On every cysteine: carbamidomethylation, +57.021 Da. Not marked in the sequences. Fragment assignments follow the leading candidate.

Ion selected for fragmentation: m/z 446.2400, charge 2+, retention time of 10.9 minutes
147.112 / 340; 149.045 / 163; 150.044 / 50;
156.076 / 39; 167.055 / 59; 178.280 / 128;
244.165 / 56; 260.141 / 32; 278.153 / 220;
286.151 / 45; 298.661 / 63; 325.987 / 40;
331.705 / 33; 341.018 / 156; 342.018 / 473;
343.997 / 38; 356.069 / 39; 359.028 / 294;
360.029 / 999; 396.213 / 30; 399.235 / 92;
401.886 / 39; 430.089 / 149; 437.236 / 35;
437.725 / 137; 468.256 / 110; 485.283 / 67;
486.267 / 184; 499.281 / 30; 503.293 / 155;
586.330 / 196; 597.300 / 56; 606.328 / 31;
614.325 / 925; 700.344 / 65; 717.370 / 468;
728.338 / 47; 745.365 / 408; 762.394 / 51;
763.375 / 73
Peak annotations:
147.112: y1 +K
278.153: y2 +M
606.328: y5 +LSQ
286.151: b2 +RE
399.235: b3 +L
486.267: b4 +S
614.325: b5 +Q
745.365: b6 +M
260.141: y2-H2O
468.256: b4-H2O
597.300: b5-NH3
298.661: b5-H2O²⁺
728.338: b6-NH3
586.330: a5
717.370: a6
437.236: precursor-H2O²⁺
437.725: precursor-NH3²⁺
Candidate: RELSQMK
Probability: 99%
Lower-ranked matches: n/a
PTMs: none; Formula: C36H66N12O12S; Theoretical neutral mass: 890.4644 Da; Precursor mass error: +1.2 ppm; Share of listed intensity explained: 51%; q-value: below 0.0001; Protein match: Protein WWC2 (WWC2, Q6AWC2); Location: 180-186; Taxon: Homo sapiens; Residues whose order the peaks leave open: R1-E2

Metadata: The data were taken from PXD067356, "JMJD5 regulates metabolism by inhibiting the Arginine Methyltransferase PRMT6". Species in the dataset: Homo sapiens and Mus musculus. Sample details: genotype: JMJD5 catalytically dead mutant. Protease: trypsin. Spectra were recorded on Orbitrap Fusion Lumos using HCD fragmentation.